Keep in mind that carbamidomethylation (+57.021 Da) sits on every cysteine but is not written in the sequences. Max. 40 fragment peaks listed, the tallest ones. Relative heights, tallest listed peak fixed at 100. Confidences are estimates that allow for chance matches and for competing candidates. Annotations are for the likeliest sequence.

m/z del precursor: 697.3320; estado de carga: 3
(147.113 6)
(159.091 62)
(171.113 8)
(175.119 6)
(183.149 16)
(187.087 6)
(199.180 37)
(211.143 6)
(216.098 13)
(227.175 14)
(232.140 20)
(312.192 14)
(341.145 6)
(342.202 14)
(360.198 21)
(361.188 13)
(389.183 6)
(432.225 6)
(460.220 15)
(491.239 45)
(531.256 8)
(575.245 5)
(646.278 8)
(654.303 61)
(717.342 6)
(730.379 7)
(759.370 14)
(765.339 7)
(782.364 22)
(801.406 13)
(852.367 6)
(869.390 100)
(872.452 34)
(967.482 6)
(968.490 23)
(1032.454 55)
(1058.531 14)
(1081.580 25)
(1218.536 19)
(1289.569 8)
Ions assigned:
175.119 y1 +R
232.140 y2 +G
360.198 y3 +Q
491.239 y4 +M
654.303 y5 +Y
782.364 y6 +Q
869.390 y7 +S
1032.454 y8 +Y
1218.536 y9 +W
1289.569 y10 +A
227.175 b2 +LL
342.202 b3 +D
730.379 b7
801.406 b8 +A
872.452 b9 +A
1058.531 b10 +W
765.339 y6-NH3
852.367 y7-NH3
199.180 a2
216.098 internal SQ
341.145 internal DPAG
389.183 internal PAGY
460.220 internal PAGYA
531.256 internal PAGYAA
159.091 imm. W
Candidate: LLDPAGYAAWYSQYMQGR
Match probability: 99%
Monoisotopic mass: 2088.9727 Da; Error: +0.7 ppm; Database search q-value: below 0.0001; Protein's organism: Nezara viridula; Neutral mass: 2088.974 Da; Stretches of unproven order: P4-Y7

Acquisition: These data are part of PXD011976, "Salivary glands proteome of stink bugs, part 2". This one is from Nezara viridula. The sample: material: salivary glands; sex and stage: mature female; extract: soluble protein extract, trypsin digest. Digestion protease: trypsin. Tandem mass spectra were obtained on Q Exactive Plus.